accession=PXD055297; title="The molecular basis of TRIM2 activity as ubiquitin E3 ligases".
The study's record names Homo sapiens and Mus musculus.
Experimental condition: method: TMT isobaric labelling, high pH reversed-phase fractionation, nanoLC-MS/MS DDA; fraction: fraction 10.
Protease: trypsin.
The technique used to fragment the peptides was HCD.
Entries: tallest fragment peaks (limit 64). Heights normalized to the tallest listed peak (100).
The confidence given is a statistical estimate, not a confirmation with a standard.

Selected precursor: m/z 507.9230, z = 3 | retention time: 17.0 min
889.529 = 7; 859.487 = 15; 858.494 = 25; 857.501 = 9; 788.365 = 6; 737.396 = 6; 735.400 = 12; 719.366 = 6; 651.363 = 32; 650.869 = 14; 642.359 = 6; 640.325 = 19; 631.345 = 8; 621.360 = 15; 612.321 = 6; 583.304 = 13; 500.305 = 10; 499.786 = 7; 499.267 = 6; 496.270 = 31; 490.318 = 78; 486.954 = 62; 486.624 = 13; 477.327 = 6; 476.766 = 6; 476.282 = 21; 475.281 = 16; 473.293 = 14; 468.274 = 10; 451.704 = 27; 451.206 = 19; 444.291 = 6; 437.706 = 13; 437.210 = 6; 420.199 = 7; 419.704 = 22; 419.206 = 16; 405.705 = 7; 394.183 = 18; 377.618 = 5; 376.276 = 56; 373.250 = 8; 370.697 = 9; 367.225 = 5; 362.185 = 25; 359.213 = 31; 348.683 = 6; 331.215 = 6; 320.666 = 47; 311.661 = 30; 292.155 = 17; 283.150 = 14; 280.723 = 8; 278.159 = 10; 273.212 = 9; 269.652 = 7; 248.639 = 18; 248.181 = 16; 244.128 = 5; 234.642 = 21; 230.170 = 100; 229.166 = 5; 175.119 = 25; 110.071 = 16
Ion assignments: immonium H = 110.071; intact tag = 230.170; b2 2+ = 248.639; b3-H2O 2+ = 283.150; b3 2+ = 292.155; b4-H2O 2+ = 311.661; b4 2+ = 320.666; a1 = 331.215; b1 = 359.213; y1 = 376.276; b5 2+ = 394.183; b6 2+ = 451.206; a2 = 468.274; y2-NH3 = 473.293; y2 = 490.318; b2 = 496.270; b3 = 583.304; y3 = 621.360; b4 = 640.325; y4 = 735.400
Peptide call: [+229.1629]-EHSGM[+15.9949]NMNK[+229.1629], 99%
Elemental formula: C56[13C]8H106N16[15N]2O20S2 | Calculated monoisotopic mass: 1520.7481 Da | Precursor error: -0.6 ppm | Explained intensity: 50% | Backbone bonds with an ion: 8 of 8 | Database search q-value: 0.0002 | Source protein: RNA binding motif protein 6 (Rbm6, S4R1W5) | Protein positions: 304-312 | Species: Mus musculus